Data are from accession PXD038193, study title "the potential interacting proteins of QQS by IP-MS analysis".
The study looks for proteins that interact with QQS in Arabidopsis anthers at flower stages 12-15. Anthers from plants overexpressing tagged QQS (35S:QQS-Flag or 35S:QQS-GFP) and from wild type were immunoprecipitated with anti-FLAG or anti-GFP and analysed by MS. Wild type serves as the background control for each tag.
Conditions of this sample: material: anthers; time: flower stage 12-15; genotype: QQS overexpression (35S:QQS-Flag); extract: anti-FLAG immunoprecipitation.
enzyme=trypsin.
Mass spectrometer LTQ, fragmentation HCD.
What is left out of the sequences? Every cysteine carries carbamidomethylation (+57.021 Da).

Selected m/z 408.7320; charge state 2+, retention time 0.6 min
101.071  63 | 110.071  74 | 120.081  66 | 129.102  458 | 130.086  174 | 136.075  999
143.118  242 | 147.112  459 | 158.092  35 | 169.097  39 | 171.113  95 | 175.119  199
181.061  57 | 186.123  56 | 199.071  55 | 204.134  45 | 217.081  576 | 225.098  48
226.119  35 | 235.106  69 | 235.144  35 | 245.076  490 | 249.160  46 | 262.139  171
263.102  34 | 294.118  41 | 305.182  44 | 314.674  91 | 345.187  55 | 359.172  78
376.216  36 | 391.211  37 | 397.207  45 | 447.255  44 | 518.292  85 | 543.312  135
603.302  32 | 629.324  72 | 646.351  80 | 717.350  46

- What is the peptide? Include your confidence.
  AVQAAATGK (confident)

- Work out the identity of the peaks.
  Imm-Q at 101.071, y1-H2O at 129.102, y1-NH3 at 130.086, a2 at 143.118, y1 at 147.112, b2 at 171.113, y2-H2O at 186.123, y2 at 204.134, y3 at 305.182, y7-H2O++ at 314.674, y4 at 376.216, y5 at 447.255, y6 at 518.292, y7-NH3 at 629.324, y7 at 646.351